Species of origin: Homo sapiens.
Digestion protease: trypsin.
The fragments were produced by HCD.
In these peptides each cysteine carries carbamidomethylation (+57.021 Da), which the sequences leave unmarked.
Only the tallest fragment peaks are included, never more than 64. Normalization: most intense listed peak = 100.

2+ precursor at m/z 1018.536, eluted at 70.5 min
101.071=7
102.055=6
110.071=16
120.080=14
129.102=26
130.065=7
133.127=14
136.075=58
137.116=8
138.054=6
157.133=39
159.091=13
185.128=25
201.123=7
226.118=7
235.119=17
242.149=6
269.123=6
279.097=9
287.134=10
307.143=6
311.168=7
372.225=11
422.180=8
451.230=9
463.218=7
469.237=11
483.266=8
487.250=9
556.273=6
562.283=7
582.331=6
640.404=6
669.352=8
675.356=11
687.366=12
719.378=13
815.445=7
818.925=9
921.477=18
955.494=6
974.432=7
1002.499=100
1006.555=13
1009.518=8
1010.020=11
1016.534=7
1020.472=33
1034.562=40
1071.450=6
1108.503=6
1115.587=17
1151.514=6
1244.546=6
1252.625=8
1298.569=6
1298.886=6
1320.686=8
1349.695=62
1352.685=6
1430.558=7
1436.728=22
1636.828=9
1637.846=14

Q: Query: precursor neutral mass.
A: A neutral mass of 2035.057 Da follows from (m/z − 1.00728) × 2.

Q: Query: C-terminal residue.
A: Arginine, symbol R.

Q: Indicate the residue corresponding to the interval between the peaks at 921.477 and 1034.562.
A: It works out to 113.085, which fits leucine or isoleucine (L/I) (residue mass 113.084).

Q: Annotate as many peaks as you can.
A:
422.180 → y3
1002.499 → y9
1115.587 → y10
1349.695 → y12
675.356 → y12^2+
1436.728 → y13
818.925 → y15^2+
287.134 → b4
487.250 → b6
687.366 → b8
921.477 → b10
1034.562 → b11
269.123 → b4-H2O
469.237 → b6-H2O
669.352 → b8-H2O
101.071 → a2
1009.518 → p-H2O^2+
1010.020 → p-NH3^2+
157.133 → int. LA-CO
185.128 → int. LA
201.123 → int. IS
235.119 → int. PH
102.055 → immonium E
110.071 → immonium H

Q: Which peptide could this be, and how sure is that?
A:
#1 GATGISLSPHLPGELAICSR [highly likely, 90%]

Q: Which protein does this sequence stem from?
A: TATA box-binding protein-associated factor RNA polymerase I subunit C (TAF1C, Q15572), residues 338 to 357.